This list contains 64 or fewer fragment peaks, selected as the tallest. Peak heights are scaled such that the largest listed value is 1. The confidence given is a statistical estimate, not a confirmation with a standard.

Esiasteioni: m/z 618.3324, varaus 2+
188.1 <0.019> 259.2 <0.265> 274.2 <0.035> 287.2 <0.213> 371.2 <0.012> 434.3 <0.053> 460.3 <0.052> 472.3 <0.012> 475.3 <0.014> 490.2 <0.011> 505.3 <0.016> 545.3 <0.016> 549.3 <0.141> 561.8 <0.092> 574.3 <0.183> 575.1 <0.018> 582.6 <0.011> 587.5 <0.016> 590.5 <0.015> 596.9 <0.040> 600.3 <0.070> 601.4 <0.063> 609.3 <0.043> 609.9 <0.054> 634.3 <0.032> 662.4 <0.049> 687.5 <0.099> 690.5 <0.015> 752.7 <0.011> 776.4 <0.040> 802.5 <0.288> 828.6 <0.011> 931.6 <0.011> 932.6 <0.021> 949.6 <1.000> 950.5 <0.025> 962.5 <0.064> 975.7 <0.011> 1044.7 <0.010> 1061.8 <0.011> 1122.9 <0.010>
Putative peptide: unassigned
Measured neutral mass: 1234.650 Da

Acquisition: Origin (species): Bacillus subtilis subsp. subtilis str. 168. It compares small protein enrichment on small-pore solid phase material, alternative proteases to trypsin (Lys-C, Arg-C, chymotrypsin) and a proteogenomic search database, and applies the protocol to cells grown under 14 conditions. The sample: strain: 168 trp+; material: cells; extract: trypsin digest; method: LTQ Orbitrap Elite, CID. Protein cleavage by trypsin. Frag. method: CID. Low-resolution MS/MS; allow 0.5 m/z on fragment masses.